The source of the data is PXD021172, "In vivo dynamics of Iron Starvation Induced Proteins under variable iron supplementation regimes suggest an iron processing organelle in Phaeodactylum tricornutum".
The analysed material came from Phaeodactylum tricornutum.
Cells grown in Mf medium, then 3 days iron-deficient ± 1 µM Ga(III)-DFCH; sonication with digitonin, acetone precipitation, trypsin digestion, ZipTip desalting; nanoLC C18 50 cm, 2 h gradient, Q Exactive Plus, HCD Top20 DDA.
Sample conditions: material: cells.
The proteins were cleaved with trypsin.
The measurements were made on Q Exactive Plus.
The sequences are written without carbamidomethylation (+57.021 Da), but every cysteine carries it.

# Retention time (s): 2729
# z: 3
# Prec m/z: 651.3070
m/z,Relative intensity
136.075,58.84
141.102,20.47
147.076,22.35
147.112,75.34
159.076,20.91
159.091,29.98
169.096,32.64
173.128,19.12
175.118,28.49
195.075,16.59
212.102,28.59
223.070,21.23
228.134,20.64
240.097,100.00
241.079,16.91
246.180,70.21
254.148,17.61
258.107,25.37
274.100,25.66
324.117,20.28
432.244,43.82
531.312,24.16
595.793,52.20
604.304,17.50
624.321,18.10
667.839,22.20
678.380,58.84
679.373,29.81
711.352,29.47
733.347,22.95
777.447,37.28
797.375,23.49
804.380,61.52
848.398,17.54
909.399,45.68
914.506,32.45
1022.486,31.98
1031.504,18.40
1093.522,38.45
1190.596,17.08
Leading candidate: EQTGDSSGFEHVFVGEVK
Est. probability: 99%
Could also be: n/a
Chemical formula: C85H126N22O31
Theoretical neutral mass: 1950.8959 Da
Share of listed intensity explained: 47%
Measured neutral mass: 1950.899 Da
Order not shown by the fragments: E1-Q2, G4-D5, G8-E10, G15-E16
Labelled peaks: 147.112 = y1 +K | 246.180 = y2 +V | 432.244 = y4 +GE | 531.312 = y5 +V | 678.380 = y6 +F | 777.447 = y7 +V | 914.506 = y8 +H | 624.321 = y11^2 +GFE | 667.839 = y12^2 +S | 711.352 = y13^2 +S | 797.375 = y15^2 +GD | 258.107 = b2 +EQ | 240.097 = b2-18 | 241.079 = b2-17 | 159.076 = int(TG) | 274.100 = int(TGD)